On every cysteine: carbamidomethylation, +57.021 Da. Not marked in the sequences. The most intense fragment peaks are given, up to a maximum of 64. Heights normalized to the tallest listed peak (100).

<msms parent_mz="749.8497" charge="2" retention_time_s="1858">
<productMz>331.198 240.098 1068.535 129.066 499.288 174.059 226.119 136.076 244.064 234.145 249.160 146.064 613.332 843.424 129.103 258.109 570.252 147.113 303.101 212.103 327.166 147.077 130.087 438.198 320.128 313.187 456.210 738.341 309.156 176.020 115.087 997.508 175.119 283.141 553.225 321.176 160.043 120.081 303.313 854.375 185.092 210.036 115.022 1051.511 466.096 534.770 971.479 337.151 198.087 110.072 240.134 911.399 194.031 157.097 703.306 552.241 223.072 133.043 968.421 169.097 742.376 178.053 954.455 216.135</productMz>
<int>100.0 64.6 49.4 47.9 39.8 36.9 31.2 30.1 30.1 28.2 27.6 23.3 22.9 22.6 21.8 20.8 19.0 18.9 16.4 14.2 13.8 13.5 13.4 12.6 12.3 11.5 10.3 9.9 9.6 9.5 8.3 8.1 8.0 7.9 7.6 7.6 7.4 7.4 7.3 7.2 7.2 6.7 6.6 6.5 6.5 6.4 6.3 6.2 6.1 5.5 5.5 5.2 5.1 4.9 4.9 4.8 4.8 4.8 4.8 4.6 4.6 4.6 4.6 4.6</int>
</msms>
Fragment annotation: 147.113 is y1+, 234.145 is y2+, 331.198 is y3+, 499.288 is y5+, 613.332 is y6+, 742.376 is y7+, 843.424 is y8+, 971.479 is y9+, 1068.535 is y10+, 534.770 is y10++, 174.059 is b1+, 303.101 is b2+, 129.103 is y1-H2O+, 130.087 is y1-NH3+, 216.135 is y2-H2O+, 313.187 is y3-H2O+, 954.455 is y9-NH3+, 1051.511 is y10-NH3+, 146.064 is a1+, 157.097 is internal PS-CO, 169.097 is internal PA, 185.092 is internal PS, 212.103 is internal NP, 226.119 is internal QP, 240.098 is internal EQ-H2O, 258.109 is internal EQ, 283.141 is internal NPA, 309.156 is internal PQT-H2O, 327.166 is internal PQT, 456.210 is internal PQTE, 570.252 is internal PQTEN
Interpretation: [Acetyl]-MEQPQTENPAPSK
Certainty: almost certain
Other possibilities: none
Modifications: acetylation on the N-terminus
Calculated mass: 1497.6770 Da
Mass error: +5.3 ppm
Explained intensity: 65%
Bond coverage: 11 of 12
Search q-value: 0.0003
Species: Mus musculus
Precursor neutral mass: 1497.685 Da
Order not shown by the fragments: P9-A10

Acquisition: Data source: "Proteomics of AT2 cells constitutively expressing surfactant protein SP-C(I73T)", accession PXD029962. The sample material stems from Mus musculus. The sample: strain: C57BL/6J; material: isolated lung alveolar type 2 cells; genotype: Sftpc I73T knock-in (I73T/CreERT). The protease here was trypsin. The instrument in this experiment was Q Exactive HF; ions were fragmented by HCD.